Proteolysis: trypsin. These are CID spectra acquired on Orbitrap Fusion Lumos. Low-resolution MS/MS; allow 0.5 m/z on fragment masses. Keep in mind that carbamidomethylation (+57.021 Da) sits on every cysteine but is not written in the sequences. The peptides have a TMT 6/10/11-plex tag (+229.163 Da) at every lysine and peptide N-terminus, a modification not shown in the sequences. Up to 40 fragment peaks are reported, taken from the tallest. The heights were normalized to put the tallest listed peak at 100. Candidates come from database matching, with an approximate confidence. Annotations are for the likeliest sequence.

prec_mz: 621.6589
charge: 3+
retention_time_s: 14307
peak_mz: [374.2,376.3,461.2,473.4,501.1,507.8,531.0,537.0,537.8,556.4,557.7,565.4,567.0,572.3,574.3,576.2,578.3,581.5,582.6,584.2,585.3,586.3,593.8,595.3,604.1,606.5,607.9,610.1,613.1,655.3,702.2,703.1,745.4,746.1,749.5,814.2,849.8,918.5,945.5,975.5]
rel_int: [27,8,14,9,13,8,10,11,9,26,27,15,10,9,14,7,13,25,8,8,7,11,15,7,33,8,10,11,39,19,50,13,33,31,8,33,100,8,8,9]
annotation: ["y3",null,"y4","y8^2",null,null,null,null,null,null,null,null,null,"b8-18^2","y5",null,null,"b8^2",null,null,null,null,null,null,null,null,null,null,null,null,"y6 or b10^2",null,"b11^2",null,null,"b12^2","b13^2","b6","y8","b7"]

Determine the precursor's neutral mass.
1861.955 Da, where the mass equals 3 times (m/z − 1.00728).

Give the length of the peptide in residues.
14 residues long.

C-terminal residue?
F (phenylalanine).

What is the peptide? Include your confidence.
AIFDLEGWQISHAF (confidence 99%)

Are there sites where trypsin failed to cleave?
No.

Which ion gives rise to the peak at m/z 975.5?
The ion at m/z 975.5 is b7, corresponding to the first 7 residues (AIFDLEG), charge 1+.

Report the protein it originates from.
Alpha-tocopherol transfer protein (Ttpa, P41034), residues 156 to 169.